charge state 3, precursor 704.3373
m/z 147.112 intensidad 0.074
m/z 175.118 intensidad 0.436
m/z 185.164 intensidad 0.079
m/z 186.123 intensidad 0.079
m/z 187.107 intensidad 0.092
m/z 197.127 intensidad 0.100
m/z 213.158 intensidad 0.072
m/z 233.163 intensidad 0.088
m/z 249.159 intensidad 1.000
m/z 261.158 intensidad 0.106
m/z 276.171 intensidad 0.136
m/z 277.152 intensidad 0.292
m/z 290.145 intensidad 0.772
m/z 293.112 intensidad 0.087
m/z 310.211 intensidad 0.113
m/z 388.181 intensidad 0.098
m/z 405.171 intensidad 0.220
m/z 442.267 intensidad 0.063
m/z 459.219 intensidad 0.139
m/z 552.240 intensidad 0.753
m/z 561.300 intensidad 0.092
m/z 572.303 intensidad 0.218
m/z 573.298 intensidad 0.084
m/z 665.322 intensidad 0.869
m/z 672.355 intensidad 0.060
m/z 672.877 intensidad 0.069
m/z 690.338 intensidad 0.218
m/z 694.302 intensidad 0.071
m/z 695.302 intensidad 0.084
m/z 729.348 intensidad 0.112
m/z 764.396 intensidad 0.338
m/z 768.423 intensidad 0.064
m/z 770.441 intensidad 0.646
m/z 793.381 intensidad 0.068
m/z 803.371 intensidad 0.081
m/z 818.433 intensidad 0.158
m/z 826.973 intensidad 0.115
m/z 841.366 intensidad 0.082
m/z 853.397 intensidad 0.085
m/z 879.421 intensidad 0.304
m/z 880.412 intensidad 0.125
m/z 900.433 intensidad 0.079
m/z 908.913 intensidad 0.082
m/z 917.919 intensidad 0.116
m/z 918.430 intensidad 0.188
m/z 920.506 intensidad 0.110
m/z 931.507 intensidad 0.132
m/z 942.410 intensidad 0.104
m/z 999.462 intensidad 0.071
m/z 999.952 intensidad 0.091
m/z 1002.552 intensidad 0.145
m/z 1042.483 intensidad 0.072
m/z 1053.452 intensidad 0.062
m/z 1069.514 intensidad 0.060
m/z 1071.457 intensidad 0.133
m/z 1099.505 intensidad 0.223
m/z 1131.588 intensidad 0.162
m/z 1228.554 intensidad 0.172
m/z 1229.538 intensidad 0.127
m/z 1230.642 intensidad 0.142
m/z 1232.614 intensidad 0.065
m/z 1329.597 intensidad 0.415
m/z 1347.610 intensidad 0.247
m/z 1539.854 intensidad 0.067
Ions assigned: 175.118 y1 | 185.164 int(VL-CO) | 213.158 int(VL) | 233.163 int(LF-CO) | 249.159 a2 | 261.158 int(LF) | 276.171 int(FK) | 277.152 b2 | 290.145 y2 | 293.112 int(YE) | 388.181 b3-H2O | 405.171 y3 | 552.240 y4 | 665.322 y5 | 729.348 y12++ | 764.396 y6 | 853.397 y14++ | 879.421 y7 | 908.913 y15-H2O++ | 917.919 y15++ | 999.462 y16++ | 1042.483 y8 | 1069.514 b9 | 1099.505 y9 | 1228.554 y10 | 1329.597 y11 | 1347.610 b11
Leading candidate: LYETFKTEGYDVLFDDR, 0.99
PTMs: none
Elemental formula: C97H139N21O32
Calculated monoisotopic mass: 2109.9895 Da
Intensity explained: 62%
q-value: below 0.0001
From protein: Proline--tRNA ligase (proS, A0ABN3Z888)
Organism: Bacillus atrophaeus
Order taken from the database: T4-F5

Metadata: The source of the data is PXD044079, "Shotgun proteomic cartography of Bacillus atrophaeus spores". Sample from Bacillus atrophaeus ATCC 9372. Shotgun proteomics was used to catalogue the proteome of Bacillus atrophaeus spores, a biological indicator used to test decontamination procedures. Four spore protein samples were analysed. Proteins were proteolysed with trypsin. These spectra were measured on Q Exactive HF.